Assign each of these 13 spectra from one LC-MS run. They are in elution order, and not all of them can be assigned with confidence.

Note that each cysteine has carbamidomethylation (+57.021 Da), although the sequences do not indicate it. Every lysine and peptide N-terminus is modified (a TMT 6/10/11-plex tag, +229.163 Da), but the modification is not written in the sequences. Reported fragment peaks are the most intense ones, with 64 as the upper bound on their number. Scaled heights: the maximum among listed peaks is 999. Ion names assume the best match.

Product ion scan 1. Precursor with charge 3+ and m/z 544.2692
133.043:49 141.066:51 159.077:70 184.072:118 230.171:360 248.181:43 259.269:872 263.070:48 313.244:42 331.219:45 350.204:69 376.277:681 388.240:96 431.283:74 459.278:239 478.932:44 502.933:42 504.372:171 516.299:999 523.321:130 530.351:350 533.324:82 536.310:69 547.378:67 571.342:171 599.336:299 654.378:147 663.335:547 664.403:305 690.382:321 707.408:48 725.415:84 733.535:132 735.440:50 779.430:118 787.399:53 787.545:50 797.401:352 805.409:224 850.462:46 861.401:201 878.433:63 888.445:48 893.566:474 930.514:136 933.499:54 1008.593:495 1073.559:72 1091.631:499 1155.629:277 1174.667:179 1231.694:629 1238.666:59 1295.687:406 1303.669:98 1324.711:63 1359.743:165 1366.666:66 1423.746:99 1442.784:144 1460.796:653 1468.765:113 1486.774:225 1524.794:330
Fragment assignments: -
Candidates: no peptide assigned
Precursor neutral mass: 1629.786 Da

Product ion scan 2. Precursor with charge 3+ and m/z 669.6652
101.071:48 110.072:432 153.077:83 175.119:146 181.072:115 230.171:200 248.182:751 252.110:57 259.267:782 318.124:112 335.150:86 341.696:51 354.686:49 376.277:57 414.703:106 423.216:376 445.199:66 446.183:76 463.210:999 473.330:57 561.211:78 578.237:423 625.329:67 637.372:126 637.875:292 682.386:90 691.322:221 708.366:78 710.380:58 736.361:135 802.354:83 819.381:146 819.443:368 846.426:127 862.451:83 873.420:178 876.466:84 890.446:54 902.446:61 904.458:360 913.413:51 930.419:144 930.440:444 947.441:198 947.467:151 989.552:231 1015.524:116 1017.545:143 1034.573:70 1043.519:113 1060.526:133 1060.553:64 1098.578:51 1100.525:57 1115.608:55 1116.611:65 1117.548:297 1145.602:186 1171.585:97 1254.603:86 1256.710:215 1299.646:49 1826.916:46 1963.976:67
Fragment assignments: -
Candidates: not identified
Precursor neutral mass: 2005.974 Da

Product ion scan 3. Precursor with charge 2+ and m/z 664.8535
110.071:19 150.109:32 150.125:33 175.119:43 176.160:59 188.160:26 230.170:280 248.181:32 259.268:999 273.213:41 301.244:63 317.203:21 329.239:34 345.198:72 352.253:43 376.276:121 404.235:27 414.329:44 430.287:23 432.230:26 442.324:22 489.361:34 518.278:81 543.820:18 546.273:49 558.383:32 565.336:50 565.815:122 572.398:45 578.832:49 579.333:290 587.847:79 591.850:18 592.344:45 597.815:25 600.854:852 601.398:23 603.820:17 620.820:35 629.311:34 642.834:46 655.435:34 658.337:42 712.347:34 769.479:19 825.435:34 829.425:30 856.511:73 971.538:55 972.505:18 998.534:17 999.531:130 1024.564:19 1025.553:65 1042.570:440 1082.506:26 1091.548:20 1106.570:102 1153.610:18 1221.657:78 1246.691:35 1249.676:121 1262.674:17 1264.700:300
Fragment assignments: 230.170 -> whole tag, 376.276 -> y1, 518.278 -> a3, 345.198 -> b1, 546.273 -> b3, 572.398 -> y3-CH4SO, 629.311 -> b4-CH4SO, 489.361 -> y2, 404.235 -> a2, 432.230 -> b2, 317.203 -> a1
Candidates:
#1 DSNM[+15.9949]M[+15.9949]LK	medium
Precursor neutral mass: 1327.692 Da

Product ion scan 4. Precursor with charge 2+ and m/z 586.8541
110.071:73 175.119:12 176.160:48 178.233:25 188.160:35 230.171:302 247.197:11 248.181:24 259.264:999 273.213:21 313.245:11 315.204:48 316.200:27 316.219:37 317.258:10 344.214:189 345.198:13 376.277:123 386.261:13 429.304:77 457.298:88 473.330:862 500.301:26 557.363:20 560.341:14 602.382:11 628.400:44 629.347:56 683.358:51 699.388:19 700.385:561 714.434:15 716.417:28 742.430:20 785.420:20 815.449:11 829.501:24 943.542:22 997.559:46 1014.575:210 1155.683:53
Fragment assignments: 473.330 -> y2, 700.385 -> b5, 230.171 -> whole tag, 344.214 -> b1, 376.277 -> y1, 683.358 -> b5-NH3, 316.219 -> a1, 829.501 -> y6
Candidates:
#1 NAGEVPK	very low
Precursor neutral mass: 1171.694 Da

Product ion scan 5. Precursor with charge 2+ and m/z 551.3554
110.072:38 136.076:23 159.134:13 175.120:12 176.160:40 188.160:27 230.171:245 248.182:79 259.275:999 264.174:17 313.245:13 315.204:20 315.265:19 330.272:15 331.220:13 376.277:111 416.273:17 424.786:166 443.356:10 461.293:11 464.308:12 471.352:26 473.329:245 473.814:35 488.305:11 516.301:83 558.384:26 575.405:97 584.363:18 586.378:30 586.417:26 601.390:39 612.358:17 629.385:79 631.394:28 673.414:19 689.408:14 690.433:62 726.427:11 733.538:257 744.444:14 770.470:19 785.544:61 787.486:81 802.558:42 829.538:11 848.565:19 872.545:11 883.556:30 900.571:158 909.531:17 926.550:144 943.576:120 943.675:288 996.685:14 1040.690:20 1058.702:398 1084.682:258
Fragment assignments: -
Candidates: none found
Precursor neutral mass: 1100.696 Da

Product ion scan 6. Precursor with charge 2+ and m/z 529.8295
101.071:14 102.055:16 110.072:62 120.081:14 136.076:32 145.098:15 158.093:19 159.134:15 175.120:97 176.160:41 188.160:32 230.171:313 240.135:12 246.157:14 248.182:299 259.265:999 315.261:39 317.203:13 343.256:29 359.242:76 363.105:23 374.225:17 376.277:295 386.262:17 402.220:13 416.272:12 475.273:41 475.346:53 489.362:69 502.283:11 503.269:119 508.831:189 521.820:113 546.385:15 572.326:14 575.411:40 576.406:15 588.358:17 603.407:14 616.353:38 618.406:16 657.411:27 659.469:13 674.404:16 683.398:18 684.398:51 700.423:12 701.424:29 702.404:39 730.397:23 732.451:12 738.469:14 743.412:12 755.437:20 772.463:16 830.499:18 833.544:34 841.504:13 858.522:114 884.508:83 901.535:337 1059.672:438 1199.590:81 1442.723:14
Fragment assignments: -
Candidates: unassigned
Precursor neutral mass: 1057.644 Da

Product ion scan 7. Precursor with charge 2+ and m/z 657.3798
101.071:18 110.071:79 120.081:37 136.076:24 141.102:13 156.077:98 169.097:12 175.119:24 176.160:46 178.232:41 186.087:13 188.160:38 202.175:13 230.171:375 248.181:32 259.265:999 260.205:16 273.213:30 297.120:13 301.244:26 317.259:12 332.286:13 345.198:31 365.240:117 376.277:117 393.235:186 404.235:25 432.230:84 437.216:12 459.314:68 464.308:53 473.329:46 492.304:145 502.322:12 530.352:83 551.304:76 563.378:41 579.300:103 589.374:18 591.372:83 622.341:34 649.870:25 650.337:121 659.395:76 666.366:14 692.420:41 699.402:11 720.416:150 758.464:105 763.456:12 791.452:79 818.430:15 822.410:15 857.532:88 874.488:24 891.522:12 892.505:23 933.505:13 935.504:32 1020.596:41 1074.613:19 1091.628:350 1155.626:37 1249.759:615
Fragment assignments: 230.171 -> whole tag, 393.235 -> b1, 720.416 -> b4, 492.304 -> b2, 365.240 -> a1, 376.277 -> y1, 758.464 -> y5-CH4SO, 857.532 -> y6-CH4SO, 591.372 -> b3, 530.352 -> y3-CH4SO, 791.452 -> b5, 659.395 -> y4-CH4SO, 459.314 -> y2-CH4SO, 464.308 -> a2, 563.378 -> a3, 692.420 -> a4, 136.076 -> immonium Y, 874.488 -> b6-CH4SO, 763.456 -> a5
Candidates:
#1 YVVEAM[+15.9949]K	fairly high
Explained intensity: 36%
Protein: Phosphoglucosamine mutase (glmM, O34824)
Organism: Bacillus subtilis
Precursor neutral mass: 1312.745 Da

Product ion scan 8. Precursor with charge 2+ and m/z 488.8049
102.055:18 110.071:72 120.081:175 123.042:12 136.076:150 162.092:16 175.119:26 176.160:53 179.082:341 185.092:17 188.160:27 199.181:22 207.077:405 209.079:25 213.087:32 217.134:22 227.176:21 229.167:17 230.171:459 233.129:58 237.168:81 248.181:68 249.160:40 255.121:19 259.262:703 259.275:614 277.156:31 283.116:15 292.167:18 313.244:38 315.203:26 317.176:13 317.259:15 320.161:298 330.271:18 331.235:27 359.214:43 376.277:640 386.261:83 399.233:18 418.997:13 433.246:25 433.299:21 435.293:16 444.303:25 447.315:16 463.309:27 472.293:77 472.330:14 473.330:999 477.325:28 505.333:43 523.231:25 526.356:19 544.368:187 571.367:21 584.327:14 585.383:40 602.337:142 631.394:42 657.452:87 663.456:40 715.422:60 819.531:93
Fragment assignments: -
Candidates: no reliable match
Precursor neutral mass: 975.595 Da

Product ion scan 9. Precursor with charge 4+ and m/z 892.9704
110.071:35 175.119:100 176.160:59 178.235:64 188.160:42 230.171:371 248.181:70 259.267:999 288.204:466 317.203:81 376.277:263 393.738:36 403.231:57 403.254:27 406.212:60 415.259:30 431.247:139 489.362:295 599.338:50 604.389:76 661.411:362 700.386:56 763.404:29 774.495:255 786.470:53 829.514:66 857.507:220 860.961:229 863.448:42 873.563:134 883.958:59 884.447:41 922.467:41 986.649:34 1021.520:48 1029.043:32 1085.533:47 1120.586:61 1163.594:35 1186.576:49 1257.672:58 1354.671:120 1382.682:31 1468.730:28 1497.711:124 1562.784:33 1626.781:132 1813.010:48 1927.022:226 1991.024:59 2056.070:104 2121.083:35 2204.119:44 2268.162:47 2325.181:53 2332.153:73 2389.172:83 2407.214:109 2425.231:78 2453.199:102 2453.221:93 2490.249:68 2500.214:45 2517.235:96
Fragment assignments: 230.171 -> whole tag, 661.411 -> y4, 489.362 -> y2, 376.277 -> y1, 774.495 -> y5, 873.563 -> y6, 604.389 -> y3, 986.649 -> y7
Candidates:
#1 RSEM[+15.9949]AAPSSEMKNDEMEGQIVIGDLK	low
#2 RSEMAAPSSEM[+15.9949]KNDEMEGQIVIGDLK	very low
#3 RSEMAAPSSEMKNDEM[+15.9949]EGQIVIGDLK	very low
Positional isomers that this scan does not fully resolve.
Protein: PhoP (phoP, A8W2Z5)
Organism: Bacillus subtilis
Precursor neutral mass: 3567.852 Da

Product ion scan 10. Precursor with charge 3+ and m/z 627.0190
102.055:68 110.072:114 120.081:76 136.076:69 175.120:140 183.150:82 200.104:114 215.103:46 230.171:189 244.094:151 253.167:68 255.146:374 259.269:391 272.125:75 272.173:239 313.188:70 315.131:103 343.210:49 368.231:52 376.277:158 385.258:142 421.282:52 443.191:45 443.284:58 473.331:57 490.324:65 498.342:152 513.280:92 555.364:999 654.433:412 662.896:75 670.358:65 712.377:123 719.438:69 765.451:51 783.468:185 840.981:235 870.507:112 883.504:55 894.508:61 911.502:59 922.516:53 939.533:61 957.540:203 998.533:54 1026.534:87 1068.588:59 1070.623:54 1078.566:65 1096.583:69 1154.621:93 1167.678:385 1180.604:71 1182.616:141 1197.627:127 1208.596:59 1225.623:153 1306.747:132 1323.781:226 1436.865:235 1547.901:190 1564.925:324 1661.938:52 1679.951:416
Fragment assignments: -
Candidates: none found
Precursor neutral mass: 1878.035 Da

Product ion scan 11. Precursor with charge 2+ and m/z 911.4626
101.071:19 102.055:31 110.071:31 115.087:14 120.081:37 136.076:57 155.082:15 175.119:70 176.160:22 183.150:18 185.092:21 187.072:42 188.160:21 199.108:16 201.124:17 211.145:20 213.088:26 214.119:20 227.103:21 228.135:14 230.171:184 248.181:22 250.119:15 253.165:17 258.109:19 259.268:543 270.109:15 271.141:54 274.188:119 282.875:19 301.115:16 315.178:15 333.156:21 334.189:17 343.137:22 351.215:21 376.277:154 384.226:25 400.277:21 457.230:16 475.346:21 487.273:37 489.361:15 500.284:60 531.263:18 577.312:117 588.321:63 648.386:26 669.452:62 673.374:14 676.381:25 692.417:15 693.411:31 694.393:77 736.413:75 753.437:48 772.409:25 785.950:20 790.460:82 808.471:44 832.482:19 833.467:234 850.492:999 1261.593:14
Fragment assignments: -
Candidates: no reliable match
Precursor neutral mass: 1820.911 Da

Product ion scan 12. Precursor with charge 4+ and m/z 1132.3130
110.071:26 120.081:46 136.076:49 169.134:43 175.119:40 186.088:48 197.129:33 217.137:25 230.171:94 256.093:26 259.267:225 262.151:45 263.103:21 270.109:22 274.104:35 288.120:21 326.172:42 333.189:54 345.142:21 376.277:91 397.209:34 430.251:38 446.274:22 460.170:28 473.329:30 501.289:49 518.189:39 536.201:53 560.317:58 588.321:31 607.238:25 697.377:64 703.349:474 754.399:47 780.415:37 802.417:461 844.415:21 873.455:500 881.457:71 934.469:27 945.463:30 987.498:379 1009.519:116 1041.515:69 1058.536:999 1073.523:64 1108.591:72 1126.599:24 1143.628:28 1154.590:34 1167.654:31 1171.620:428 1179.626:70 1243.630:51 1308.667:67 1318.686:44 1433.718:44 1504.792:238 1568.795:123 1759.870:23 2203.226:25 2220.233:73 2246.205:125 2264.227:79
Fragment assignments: -
Candidates: no peptide assigned
Precursor neutral mass: 4525.223 Da

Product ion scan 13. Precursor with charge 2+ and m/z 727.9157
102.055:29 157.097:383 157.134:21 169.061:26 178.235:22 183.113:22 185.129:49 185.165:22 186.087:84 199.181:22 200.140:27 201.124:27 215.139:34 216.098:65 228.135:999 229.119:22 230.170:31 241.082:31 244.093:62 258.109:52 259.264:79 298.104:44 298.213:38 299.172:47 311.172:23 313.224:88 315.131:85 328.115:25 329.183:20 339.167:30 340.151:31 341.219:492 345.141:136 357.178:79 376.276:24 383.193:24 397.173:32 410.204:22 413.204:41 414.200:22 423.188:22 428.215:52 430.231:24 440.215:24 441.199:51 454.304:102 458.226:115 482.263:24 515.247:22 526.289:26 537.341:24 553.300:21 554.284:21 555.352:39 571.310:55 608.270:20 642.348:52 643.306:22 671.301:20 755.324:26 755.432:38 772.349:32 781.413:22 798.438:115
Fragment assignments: -
Candidates: no peptide assigned
Precursor neutral mass: 1453.817 Da

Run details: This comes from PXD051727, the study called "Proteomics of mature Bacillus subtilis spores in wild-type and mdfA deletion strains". The sample originates from Bacillus subtilis PY79. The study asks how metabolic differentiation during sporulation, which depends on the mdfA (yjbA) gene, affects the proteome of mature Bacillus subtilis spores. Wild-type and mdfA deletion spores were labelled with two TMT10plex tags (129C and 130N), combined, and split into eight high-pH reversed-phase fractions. Recorded for this sample: strain: PY79; material: mature spores; extract: high pH reversed-phase peptide fraction; fraction: 3. The digesting enzyme was trypsin. The instrument used was Orbitrap Fusion.